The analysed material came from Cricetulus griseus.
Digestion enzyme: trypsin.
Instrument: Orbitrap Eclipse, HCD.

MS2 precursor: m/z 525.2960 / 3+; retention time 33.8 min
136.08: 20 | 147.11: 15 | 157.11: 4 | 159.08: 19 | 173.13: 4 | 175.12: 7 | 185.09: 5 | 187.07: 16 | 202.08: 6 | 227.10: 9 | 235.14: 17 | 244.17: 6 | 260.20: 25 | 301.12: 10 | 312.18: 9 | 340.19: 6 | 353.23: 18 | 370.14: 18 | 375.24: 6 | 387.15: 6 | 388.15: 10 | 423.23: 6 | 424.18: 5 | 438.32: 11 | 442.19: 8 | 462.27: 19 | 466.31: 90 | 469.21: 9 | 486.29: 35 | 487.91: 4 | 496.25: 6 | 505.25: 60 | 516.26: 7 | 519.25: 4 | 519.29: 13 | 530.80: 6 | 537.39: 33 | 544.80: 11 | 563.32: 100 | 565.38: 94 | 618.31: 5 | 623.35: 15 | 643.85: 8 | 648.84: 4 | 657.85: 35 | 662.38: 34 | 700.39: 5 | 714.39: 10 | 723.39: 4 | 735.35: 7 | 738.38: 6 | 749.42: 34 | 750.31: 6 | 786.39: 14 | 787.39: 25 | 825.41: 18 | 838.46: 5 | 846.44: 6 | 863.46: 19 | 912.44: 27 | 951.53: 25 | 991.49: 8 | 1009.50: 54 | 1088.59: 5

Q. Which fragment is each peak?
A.
  147.11 y1
  260.20 y2
  486.29 y4
  623.35 y5
  312.18 y5++
  738.38 y6
  825.41 y7
  912.44 y8
  1009.50 y9
  505.25 y9++
  353.23 b3
  466.31 b4
  565.38 b5
  375.24 b7++
  951.53 b9
  1088.59 b10
  544.80 b10++
  657.85 b12++
  714.39 b13++
  991.49 y9-H2O
  496.25 y9-H2O++
  700.39 y13-H2O++
  648.84 b12-H2O++
  438.32 a4
  537.39 a5
  519.29 p-H2O+++
  185.09 internal PS
  227.10 internal PE
  340.19 internal PEL
  387.15 internal PSSD

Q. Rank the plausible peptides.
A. {"RPVLVPSSDHPELK": "99%"}
Probably mixed in: DANSVTSSLR, 2+, precursor 525.27. Ions: y1 175.12, b2 187.07, b3 301.12, b4 388.15, y4 462.27, y5 563.32, y6 662.38, y7 749.42, y8 863.46